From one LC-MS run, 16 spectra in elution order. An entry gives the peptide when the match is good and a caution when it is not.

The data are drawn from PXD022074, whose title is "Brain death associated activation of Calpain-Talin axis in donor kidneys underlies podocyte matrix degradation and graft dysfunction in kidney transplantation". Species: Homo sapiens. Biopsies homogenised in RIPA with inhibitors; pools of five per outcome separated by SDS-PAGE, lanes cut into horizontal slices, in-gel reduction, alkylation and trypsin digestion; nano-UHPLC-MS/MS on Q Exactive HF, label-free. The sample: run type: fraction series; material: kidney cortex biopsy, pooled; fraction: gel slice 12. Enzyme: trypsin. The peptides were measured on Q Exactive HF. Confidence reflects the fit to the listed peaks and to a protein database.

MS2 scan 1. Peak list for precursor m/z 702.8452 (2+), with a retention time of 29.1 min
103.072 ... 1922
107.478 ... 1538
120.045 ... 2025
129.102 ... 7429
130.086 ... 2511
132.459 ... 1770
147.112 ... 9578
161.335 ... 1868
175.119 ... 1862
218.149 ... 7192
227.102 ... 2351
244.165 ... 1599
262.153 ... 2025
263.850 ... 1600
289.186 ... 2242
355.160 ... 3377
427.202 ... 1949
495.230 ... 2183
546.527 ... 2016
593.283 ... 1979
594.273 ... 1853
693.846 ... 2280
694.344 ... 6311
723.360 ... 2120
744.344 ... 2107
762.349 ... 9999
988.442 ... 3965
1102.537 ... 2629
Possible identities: {"(+42.01)-NNRFSTPEQAAK": "90%"}
Modifications: acetylation on the N-terminus
Bond coverage: 6 of 11
From protein: Heterogeneous nuclear ribonucleoprotein L (HNRNPL, P14866)
Annotation:
129.102	y1-H2O
130.086	y1-NH3
147.112	y1
218.149	y2
227.102	int(PE)
289.186	y3
355.160	int(PEQ)
427.202	b3
594.273	b10^2
744.344	b6-H2O
762.349	b6
988.442	b8

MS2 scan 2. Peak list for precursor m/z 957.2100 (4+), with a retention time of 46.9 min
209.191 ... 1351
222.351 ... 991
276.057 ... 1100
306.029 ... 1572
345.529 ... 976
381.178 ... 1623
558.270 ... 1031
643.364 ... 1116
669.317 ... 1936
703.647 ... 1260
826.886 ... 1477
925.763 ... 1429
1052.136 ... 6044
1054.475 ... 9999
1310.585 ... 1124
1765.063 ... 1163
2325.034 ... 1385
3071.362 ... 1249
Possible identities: {"LLDSLEPPGEPGPSTNIPENDTVDGREEKSASDSSGK selected as M+1": "55%"}
Annotation:
381.178	int(EPPG)
669.317	y13^2
826.886	y16^2
1052.136	y31^3
1054.475	y20^2
1310.585	y25^2

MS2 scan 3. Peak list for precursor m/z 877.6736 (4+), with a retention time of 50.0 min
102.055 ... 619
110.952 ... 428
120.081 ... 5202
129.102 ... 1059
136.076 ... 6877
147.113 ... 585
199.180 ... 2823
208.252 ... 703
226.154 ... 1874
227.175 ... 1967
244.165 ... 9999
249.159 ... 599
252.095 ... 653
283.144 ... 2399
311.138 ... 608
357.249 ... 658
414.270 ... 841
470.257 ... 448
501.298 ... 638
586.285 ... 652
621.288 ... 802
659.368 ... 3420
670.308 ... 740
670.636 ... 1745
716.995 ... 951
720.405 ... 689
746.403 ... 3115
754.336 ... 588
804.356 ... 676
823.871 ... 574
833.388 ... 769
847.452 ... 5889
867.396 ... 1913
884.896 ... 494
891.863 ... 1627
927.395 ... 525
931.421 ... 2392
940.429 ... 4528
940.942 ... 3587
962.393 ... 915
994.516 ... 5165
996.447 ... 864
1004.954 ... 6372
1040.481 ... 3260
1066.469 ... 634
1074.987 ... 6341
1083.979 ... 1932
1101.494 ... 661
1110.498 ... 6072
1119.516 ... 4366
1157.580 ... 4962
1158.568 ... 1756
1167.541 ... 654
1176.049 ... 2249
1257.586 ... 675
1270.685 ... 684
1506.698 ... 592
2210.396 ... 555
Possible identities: {"LLNEASTTHHC(+57.02)VE(+14.02)TGSQEASAIYFTSGTSGLPK": "60%", "LLNE(+14.02)ASTTHHC(+57.02)VETGSQEASAIYFTSGTSGLPK": "15%"}
Same sequence; the site is what is uncertain.
Annotation (best match):
102.055	imm(E)
120.081	imm(F)
129.102	y1-H2O
136.076	imm(Y)
147.113	y1
199.180	a2
226.154	y2-H2O
227.175	b2
244.165	y2
283.144	int(YF-CO)
311.138	int(YF)
357.249	y3
414.270	y4
470.257	b4
501.298	y5
659.368	y7
670.308	b18^3
746.403	y8
823.871	b15-H2O^2
847.452	y9
867.396	b16-H2O^2
931.421	b17-H2O^2
940.429	b17^2
994.516	y10
996.447	b18-NH3^2
1004.954	b18^2
1040.481	b19^2
1074.987	b20-H2O^2
1083.979	b20^2
1110.498	b21-H2O^2
1119.516	b21^2
1157.580	y11
1167.541	b22-NH3^2
1176.049	b22^2
1257.586	b23^2
1270.685	y12
1506.698	b13

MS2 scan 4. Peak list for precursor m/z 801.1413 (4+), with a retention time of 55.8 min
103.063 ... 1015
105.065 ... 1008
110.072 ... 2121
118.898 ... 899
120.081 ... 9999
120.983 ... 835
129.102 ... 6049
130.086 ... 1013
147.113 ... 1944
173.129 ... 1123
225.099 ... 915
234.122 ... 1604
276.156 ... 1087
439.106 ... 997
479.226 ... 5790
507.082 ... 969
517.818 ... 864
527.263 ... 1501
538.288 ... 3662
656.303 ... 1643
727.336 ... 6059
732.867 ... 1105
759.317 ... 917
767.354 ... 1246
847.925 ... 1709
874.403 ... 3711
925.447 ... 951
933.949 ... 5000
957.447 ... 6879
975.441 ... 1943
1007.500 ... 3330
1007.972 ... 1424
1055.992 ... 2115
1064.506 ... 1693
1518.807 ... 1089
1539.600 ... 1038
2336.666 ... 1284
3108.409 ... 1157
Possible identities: {"(+26.02)-LYHSEAFTVNFGDTEEAKKQINDYVEK": "90%"}
Modifications: an acetaldehyde adduct on the N-terminus
Bond coverage: 13 of 26
From protein: Alpha-1-antitrypsin (SERPINA1, P01009)
Annotation:
110.072	imm(H)
120.081	imm(F)
129.102	y1-H2O
130.086	y1-NH3
147.113	y1
225.099	int(HS)
276.156	y2
479.226	b8-H2O^2
527.263	b4
538.288	y4
656.303	b5
727.336	b6
767.354	y6
847.925	y14^2
874.403	b7
925.447	y16-NH3^2
933.949	y16^2
957.447	b8-H2O
975.441	b8
1007.500	y17^2
1055.992	y18-NH3^2
1064.506	y18^2

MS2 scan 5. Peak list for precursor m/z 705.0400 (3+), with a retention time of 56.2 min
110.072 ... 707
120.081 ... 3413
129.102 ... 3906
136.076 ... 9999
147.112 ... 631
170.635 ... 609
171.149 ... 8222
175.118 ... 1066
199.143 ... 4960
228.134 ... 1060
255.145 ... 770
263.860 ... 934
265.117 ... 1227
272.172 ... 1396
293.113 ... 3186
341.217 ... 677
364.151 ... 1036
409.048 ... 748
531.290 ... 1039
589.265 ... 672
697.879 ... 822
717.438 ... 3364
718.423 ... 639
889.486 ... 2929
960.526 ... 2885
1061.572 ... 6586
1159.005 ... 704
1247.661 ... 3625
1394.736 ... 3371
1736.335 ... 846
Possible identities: {"VVYEAGVFSVTAGDGKFIPR selected as M+1": "90%"}
Modifications: none
Bond coverage: 9 of 19
From protein: Dihydropyrimidinase (DPYS, Q14117)
Annotation:
120.081	imm(F)
136.076	imm(Y)
171.149	a2
175.118	y1
199.143	b2
228.134	int(AGV)
255.145	y2-NH3
265.117	int(YE-CO)
272.172	y2
293.113	int(YE)
364.151	int(YEA)
531.290	y10^2
697.879	y13^2
717.438	y6
889.486	y8
960.526	y9
1061.572	y10
1247.661	y12
1394.736	y13

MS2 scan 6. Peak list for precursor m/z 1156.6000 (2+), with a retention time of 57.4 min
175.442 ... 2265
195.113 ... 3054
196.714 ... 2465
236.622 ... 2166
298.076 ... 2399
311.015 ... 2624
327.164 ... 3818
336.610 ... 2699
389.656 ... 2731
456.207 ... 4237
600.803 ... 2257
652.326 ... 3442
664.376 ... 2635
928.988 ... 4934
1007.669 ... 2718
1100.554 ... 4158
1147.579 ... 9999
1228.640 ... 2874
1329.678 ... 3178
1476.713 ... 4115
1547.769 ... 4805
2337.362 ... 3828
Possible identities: {"(+42.01)-VANEPVLAFTQGSPERDALQK": "40%"}
Annotation:
195.113	b2-H2O
327.164	b3
456.207	b4
652.326	b6
928.988	y17^2
1100.554	y10
1147.579	parent-H2O^2
1228.640	y11
1329.678	y12
1476.713	y13
1547.769	y14

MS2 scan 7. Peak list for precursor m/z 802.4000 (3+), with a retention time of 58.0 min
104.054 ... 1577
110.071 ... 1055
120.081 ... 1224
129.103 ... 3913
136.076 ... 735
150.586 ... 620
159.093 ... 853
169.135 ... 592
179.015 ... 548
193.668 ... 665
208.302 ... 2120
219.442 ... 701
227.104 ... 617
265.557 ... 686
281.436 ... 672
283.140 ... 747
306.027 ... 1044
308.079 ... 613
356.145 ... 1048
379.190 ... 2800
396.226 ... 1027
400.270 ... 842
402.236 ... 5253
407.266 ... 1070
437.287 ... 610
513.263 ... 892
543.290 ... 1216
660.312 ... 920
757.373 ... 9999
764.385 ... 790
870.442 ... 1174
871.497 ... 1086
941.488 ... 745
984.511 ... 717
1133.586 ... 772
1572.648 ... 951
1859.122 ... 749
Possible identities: {"IKNGMTLLMMGSADALPEEPSAK selected as M+1": "85%"}
Modifications: none
Bond coverage: 7 of 22
From protein: Ubiquitin carboxyl-terminal hydrolase 14 (USP14, P54578)
Annotation:
104.054	imm(M)
129.103	y1-H2O
227.104	int(PE)
356.145	int(PEE)
379.190	y7^2
396.226	b4-NH3
402.236	y4
513.263	y5-H2O
660.312	y6
757.373	y7
870.442	y8
871.497	b8
941.488	y9
1133.586	b10

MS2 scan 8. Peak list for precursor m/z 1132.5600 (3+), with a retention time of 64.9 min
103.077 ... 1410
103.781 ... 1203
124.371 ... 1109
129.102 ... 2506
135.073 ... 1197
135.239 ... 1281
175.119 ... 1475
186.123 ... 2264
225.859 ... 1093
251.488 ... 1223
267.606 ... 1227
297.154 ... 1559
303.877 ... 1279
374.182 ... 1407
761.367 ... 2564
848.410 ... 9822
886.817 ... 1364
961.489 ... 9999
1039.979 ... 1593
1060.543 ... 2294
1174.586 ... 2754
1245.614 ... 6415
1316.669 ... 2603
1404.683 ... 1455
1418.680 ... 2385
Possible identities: {"GKELMWNFRELSEN(+0.98)SQQAANVLSGAC(+57.02)GLQR selected as M+1": "45%", "GKELMWNFRELSENSQQAANVLSGAC(+57.02)GLQR selected as M+2": "10%", "GKELMWN(+0.98)FRELSENSQQAANVLSGAC(+57.02)GLQR selected as M+1": "10%", "GKELMWNFRELSENSQ(+0.98)QAANVLSGAC(+57.02)GLQR selected as M+1": "10%"}
The extra dalton could be deamidation or an isotope peak.
Annotation (best match):
175.119	y1
186.123	b2
297.154	b3-H2O
761.367	y7
848.410	y8
961.489	y9
1039.979	b17^2
1060.543	y10
1174.586	y11
1245.614	y12
1316.669	y13
1404.683	b11
1418.680	y25^2

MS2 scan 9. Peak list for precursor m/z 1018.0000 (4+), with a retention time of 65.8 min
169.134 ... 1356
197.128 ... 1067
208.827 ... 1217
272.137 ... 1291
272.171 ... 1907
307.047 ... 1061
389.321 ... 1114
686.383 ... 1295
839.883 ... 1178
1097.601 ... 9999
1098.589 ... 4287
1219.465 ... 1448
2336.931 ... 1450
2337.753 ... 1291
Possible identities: {"RDYKGFSPSVDWETVDFDSAPSIQELPVQSAITEPR selected as M+2": "55%"}
Annotation:
169.134	int(PV-CO)
197.128	int(PV)
272.137	b2
272.171	y2
686.383	y6
1097.601	y10

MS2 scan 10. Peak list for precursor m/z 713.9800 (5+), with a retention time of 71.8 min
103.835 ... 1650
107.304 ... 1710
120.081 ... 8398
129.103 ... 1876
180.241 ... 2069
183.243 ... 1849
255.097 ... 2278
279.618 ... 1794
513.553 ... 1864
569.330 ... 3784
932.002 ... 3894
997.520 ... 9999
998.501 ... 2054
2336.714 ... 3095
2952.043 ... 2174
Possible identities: {"AVHKAVLTIDEKGTEAAGAMFLEAIPMSIPPEVK selected as M+2": "60%"}
Annotation:
120.081	imm(F)
129.103	y1-H2O
569.330	y5
932.002	b19^2
997.520	y9

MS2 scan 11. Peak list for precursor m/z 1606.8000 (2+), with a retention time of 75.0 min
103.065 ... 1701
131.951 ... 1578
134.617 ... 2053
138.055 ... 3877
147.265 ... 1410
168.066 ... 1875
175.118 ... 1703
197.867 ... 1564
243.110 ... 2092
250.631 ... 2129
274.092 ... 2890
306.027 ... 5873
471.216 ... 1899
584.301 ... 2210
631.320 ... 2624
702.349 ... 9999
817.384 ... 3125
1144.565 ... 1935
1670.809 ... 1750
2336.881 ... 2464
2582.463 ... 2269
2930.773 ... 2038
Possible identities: {"NQEVIDAISGAITQTPGC(+57.02)VLLDVDAGPSTNR selected as M+1": "85%"}
Modifications: carbamidomethylation on C18
Bond coverage: 9 of 30
From protein: Formimidoyltransferase-cyclodeaminase (FTCD, O95954)
Annotation:
175.118	y1
243.110	b2
471.216	b4
584.301	b5
631.320	y6
702.349	y7
817.384	y8
1144.565	y11
1670.809	y16

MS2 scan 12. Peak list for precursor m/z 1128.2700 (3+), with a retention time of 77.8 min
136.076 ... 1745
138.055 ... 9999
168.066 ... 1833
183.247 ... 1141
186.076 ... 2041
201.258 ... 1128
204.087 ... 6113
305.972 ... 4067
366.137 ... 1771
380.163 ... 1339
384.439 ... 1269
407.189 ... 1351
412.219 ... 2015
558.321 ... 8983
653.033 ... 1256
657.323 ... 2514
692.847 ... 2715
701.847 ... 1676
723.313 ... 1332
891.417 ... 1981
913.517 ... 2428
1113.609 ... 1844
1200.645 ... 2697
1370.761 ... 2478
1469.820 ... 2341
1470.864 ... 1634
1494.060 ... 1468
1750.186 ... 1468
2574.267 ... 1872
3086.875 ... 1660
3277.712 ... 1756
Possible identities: {"ASLDRPFTNLESAFYSIVGLSSLGAQVPDAKK selected as M+1": "60%"}
Annotation:
136.076	imm(Y)
412.219	int(PDAK)
558.321	y5
657.323	b12-H2O^2
692.847	b13-H2O^2
701.847	b13^2
891.417	b16-H2O^2
913.517	y9
1113.609	y11
1200.645	y12
1370.761	y14
1469.820	y15

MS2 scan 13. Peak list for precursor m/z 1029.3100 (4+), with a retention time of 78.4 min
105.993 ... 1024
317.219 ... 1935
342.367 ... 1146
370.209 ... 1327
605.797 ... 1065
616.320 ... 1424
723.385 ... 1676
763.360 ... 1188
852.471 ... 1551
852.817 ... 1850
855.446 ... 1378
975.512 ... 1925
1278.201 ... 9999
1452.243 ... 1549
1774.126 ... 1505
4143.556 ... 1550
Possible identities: {"KDQVEYLVQQNVIPPFC(+57.02)NLLSVKDSQVVQVVLDGLK selected as M+2": "50%", "KDQVEYLVQQN(+0.98)VIPPFC(+57.02)NLLSVKDSQVVQVVLDGLK selected as M+1": "5%"}
The extra dalton could be deamidation or an isotope peak.
Annotation (best match):
317.219	y3
616.320	b10^2
763.360	b6
852.471	y23^3
975.512	b8
1278.201	y23^2

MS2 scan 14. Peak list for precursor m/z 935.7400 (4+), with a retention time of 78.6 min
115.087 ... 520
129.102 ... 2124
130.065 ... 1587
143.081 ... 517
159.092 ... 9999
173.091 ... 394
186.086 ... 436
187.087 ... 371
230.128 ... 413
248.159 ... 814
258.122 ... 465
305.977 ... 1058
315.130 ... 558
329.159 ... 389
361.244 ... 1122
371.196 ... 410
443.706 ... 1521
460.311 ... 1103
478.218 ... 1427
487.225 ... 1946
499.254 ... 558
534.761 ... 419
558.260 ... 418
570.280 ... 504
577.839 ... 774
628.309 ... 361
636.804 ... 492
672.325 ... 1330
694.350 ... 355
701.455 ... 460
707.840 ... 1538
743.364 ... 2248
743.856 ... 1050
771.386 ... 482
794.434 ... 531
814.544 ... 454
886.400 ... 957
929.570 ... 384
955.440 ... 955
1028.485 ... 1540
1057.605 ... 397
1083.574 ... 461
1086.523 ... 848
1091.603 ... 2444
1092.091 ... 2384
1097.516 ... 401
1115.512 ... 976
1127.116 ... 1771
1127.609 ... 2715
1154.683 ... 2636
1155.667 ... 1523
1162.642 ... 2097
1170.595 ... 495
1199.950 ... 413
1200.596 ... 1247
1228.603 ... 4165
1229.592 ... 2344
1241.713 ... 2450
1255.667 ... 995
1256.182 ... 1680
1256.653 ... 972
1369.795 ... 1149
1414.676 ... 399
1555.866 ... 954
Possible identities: {"AAPGDRTMLDSLWAAGQELQAWKSPGADLLQVLTK selected as M+2": "98%"}
Modifications: none
Bond coverage: 18 of 34
From protein: Triokinase/FMN cyclase (TKFC, Q3LXA3)
Annotation:
115.087	a2
129.102	y1-H2O
143.081	b2
159.092	imm(W)
186.086	int(GQ)
230.128	int(WA-CO)
248.159	y2
258.122	int(WA)
315.130	int(GQE)
329.159	int(GDR)
361.244	y3
460.311	y4
499.254	int(QELQ)
558.260	b11^2
577.839	y11^2
701.455	y6
707.840	b13^2
743.364	b14^2
814.544	y7
929.570	y8
1028.485	b10
1057.605	y10
1091.603	y20^2
1097.516	b11-H2O
1115.512	b11
1127.116	y21^2
1127.609	y21^2 isotope
1154.683	y11
1162.642	y22^2
1200.596	a12
1228.603	b12
1241.713	y12
1255.667	y23^2
1369.795	y13
1414.676	b13
1555.866	y14

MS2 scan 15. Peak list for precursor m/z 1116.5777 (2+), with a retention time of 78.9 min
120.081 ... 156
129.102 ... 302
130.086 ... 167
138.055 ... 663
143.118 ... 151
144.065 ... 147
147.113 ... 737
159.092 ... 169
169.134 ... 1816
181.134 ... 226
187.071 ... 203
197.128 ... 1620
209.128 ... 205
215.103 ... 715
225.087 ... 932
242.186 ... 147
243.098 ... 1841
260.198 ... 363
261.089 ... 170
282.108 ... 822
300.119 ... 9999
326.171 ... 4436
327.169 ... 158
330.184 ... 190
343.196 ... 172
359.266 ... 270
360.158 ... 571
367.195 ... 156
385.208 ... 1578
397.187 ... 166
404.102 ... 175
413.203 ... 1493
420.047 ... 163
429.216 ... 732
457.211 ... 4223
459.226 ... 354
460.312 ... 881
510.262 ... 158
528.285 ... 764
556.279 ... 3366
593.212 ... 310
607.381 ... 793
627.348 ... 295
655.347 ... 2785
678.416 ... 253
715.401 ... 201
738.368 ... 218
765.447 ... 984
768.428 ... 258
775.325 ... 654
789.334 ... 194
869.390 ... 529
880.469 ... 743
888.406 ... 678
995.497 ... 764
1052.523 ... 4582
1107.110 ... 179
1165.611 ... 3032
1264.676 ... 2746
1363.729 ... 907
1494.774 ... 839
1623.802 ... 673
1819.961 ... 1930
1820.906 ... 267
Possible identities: {"(+42.01)-AEGIPVEMVVIGDDSAFTVLK": "85%"}
Modifications: acetylation on the N-terminus
Bond coverage: 19 of 20
From protein: Triokinase/FMN cyclase (TKFC, Q3LXA3)
Annotation:
120.081	imm(F)
129.102	y1-H2O
130.086	y1-NH3
147.113	y1
169.134	int(PV-CO)
187.071	int(EG)
197.128	int(PV)
215.103	a2
225.087	b2-H2O
242.186	y2-H2O
243.098	b2
260.198	y2
261.089	int(EM)
282.108	b3-H2O
300.119	b3
326.171	int(PVE)
330.184	int(MVV)
359.266	y3
360.158	int(VEM)
385.208	a4
413.203	b4
457.211	int(PVEM)
459.226	int(VEMV)
460.312	y4
510.262	b5
556.279	int(PVEMV)
607.381	y5
655.347	int(PVEMVV)
678.416	y6
738.368	b7
765.447	y7
880.469	y8
995.497	y9
1052.523	y10
1165.611	y11
1264.676	y12
1363.729	y13
1494.774	y14
1623.802	y15
1819.961	y17

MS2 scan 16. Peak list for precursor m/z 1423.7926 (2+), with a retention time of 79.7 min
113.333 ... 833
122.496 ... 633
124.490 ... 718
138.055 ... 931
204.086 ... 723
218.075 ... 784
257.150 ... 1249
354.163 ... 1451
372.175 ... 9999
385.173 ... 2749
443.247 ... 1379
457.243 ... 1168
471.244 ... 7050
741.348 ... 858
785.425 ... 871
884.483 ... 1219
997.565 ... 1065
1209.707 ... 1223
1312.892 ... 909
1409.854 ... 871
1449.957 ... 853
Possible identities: {"(+42.01)-ITDVIPSEAINELTVLVLVNTIYFK": "40%"}
Annotation:
257.150	b2
354.163	b3-H2O
372.175	b3
385.173	int(PSEA)
443.247	a4
457.243	y3
471.244	b4
785.425	y6
884.483	y7
997.565	y8
1209.707	y10
1409.854	y12